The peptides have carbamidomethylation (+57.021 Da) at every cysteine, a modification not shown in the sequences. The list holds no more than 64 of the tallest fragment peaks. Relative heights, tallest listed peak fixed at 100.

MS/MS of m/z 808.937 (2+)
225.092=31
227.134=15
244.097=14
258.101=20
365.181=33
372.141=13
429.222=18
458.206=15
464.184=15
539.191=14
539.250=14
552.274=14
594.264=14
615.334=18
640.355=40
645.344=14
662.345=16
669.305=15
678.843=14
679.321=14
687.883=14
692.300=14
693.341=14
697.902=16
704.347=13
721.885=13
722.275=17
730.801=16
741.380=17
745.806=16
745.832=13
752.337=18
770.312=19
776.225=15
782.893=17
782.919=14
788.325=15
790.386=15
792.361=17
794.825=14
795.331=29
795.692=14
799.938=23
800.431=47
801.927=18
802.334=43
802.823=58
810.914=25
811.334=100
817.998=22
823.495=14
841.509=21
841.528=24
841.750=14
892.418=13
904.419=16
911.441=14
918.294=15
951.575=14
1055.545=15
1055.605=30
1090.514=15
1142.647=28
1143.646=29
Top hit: SHLHSVDQLLALQR [0.90]
Modifications: none
Molecular formula: C70H117N23O21
Calculated mass: 1615.8794 Da
Intensity explained: 23%
Backbone bonds with an ion: 7 of 13
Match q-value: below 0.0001
Observed mass: 1615.859 Da
Peak identities:
225.092: b2
640.355: y11^2
687.883: y12-H2O^2
721.885: b13^2
799.938: prec-H2O^2
800.431: prec-NH3^2
841.528: y7
904.419: b8
1055.605: y9
1142.647: y10
1143.646: y10 isotope

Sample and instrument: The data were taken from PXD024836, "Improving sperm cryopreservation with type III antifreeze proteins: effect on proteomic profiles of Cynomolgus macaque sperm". The sample: organism: Macaca fascicularis; material: sperm. Cleaved with trypsin. These spectra were measured on timsTOF Pro.